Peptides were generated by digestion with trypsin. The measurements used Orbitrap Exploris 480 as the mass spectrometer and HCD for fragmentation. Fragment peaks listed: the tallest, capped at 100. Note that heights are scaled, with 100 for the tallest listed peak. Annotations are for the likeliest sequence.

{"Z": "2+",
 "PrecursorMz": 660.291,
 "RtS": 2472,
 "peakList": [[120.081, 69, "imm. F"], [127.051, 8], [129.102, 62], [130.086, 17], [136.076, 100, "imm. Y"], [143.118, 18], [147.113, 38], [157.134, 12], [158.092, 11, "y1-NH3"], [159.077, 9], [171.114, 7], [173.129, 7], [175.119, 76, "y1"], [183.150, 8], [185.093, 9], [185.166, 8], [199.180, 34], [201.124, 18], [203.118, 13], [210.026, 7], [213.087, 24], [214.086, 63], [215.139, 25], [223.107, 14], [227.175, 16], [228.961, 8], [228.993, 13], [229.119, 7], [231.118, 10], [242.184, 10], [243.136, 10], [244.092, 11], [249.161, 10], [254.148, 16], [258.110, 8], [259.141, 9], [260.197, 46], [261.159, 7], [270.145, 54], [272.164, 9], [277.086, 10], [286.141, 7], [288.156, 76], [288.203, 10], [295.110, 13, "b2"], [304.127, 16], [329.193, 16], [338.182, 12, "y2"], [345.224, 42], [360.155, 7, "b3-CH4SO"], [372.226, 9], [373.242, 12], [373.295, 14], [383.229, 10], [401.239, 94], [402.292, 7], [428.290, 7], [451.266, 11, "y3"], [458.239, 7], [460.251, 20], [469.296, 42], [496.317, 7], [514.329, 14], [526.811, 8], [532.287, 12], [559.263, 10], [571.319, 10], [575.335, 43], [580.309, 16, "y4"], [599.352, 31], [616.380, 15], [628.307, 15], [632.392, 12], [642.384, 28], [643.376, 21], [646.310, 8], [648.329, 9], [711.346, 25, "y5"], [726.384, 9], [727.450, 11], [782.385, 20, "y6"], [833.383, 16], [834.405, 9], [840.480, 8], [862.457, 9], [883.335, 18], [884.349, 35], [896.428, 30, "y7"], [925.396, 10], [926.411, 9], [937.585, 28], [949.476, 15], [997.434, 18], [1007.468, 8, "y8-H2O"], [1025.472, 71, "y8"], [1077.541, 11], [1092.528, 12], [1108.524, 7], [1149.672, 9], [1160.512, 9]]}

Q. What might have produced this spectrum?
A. FM[Oxidation]ENAMEIYR, 0.99

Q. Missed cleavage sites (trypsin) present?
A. None were missed.

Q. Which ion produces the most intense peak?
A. The ion at m/z 136.076 is imm. Y, corresponding to the immonium ion of tyrosine.